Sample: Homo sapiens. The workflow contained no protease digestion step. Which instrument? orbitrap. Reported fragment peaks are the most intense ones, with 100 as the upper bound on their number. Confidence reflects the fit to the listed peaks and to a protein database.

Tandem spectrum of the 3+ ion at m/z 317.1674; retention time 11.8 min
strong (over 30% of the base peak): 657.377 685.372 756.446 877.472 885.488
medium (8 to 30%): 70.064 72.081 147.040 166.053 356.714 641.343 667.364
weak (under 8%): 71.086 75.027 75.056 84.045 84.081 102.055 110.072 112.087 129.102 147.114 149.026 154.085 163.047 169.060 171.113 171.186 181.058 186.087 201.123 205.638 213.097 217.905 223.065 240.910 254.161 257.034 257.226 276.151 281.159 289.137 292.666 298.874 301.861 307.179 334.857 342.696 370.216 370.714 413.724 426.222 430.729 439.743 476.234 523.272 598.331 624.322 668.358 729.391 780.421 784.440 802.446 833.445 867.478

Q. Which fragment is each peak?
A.
b6	685.372
a7	756.446
a6	657.377
imm V	72.081
y1	166.053
b6-H2O	667.364
imm P	70.064
b7	784.440
y7-CH4SO	729.391
b2	254.161
y2-CH4SO	201.123
b5²⁺	292.666
imm R-NH3	112.087
y1-CH4SO	102.055
y5-CH4SO	476.234

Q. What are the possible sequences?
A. {"RPRSSTVM(ox)": "99%"}

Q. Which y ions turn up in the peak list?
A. y1.